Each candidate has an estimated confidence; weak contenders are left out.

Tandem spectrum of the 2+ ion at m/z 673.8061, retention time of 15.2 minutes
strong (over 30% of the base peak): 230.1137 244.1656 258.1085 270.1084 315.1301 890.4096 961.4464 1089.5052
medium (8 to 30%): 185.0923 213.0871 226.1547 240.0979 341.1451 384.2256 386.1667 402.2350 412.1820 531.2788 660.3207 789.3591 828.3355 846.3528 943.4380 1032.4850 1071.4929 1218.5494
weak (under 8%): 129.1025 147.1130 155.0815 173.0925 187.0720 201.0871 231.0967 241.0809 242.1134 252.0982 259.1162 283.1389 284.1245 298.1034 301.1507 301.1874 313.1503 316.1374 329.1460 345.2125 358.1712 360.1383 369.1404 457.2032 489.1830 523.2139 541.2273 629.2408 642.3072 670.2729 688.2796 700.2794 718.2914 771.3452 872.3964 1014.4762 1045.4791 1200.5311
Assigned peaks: y1 +K (147.11), y2 +P (244.17), y3 +T (345.21), y4 +G (402.24), y5 +E (531.28), y6 +E (660.32), y7 +E (789.36), y8 +T (890.41), y9 +A (961.45), y10 +A (1032.49), y11 +G (1089.51), y12 +E (1218.55), b2 +(+57.02)-AE (258.11), b3 +G (315.13), b4 +A (386.17), b5 +A (457.20), y1-H2O (129.10), y2-H2O (226.15), y4-H2O (384.23), y6-H2O (642.31), y7-H2O (771.35), y8-H2O (872.40), y9-H2O (943.44), y10-H2O (1014.48), y11-H2O (1071.49), y12-H2O (1200.53), b2-H2O (240.10), a2 (230.11), a4 (358.17), internal-AT-H2O (155.08), internal-AT (173.09), internal-EG (187.07), internal-TE-H2O (213.09), internal-TE (231.10), internal-GAAT (301.15), internal-EGAA (329.15), internal-TEE (360.14), internal-TEEE (489.18)
Proposed peptides:
  (+57.02)-AEGAATEEEGTPK (0.60)
  something else (0.40)
Observed mass: 1345.598 Da

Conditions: Sample from Homo sapiens. The digestion used trypsin. Peptides were fragmented with HCD and the spectra were recorded on Q Exactive.